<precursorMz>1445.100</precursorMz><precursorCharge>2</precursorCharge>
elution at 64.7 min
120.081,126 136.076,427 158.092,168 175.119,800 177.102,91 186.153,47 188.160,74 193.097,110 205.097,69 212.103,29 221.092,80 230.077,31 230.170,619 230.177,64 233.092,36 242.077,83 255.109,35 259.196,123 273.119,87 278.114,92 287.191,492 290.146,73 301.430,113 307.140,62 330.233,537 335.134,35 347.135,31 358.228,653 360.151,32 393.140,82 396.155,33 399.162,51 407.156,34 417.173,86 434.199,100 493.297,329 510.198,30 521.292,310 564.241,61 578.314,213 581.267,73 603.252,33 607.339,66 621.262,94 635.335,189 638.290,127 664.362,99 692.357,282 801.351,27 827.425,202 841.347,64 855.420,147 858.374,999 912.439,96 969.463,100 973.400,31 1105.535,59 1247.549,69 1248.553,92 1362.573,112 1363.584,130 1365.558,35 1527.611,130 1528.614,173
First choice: [TMT6plex]-GAYGGGYGGYDDYGGYNDGYGFGSDR
ID confidence: almost certain
Runners-up: none
Theoretical neutral mass: 2888.1789 Da
Share of listed intensity explained: 92%
Bonds covered: 19 of 25
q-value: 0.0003
From protein: Heterogeneous nuclear ribonucleoprotein H2 (Hnrnph2, P70333)
Protein's organism: Mus musculus
Measured neutral mass: 2888.185 Da
Residues the ladder does not order: Y10-D11, Y13-N17, G23-S24
Explained peaks: y1 at 175.119, y2 at 290.146, y4 at 434.199, y5 at 581.267, y6 at 638.290, y7 at 801.351, y8 at 858.374, y9 at 973.400, y14 at 1527.611, b1 at 287.191, b2 at 358.228, b3 at 521.292, b4 at 578.314, b5 at 635.335, b6 at 692.357, b7 at 855.420, b8 at 912.439, b9 at 969.463, b11 at 1247.549, b12 at 1362.573, y1-NH3 at 158.092, y2-NH3 at 273.119, y3-NH3 at 360.151, y4-NH3 at 417.173, y5-NH3 at 564.241, y6-NH3 at 621.262, y8-NH3 at 841.347, a1 at 259.196, a2 at 330.233, a3 at 493.297, a5 at 607.339, a6 at 664.362, a7 at 827.425, int(GF-CO) at 177.102, int(YG-CO) at 193.097, int(GF) at 205.097, int(YG) at 221.092, int(ND) at 230.077, int(YN) at 278.114, int(GYN) at 335.134, int(YND) at 393.140, int(FGSD) at 407.156, immonium F at 120.081, immonium Y at 136.076, cleaved tag at 230.170, b11 M+1 at 1248.553, b12 M+1 at 1363.584, y14 M+1 at 1528.614

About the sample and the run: Sample origin: Mus musculus. Conditions of this sample: run type: fraction series; material: hippocampus; time: 12 months of age; extract: RIPA-insoluble fraction (8 M urea, 2% SDS); tmt mix: wild type and N40K transgenic; fraction: 29. Proteolysis: trypsin. MS instrument: Q Exactive HF | fragmentation: HCD.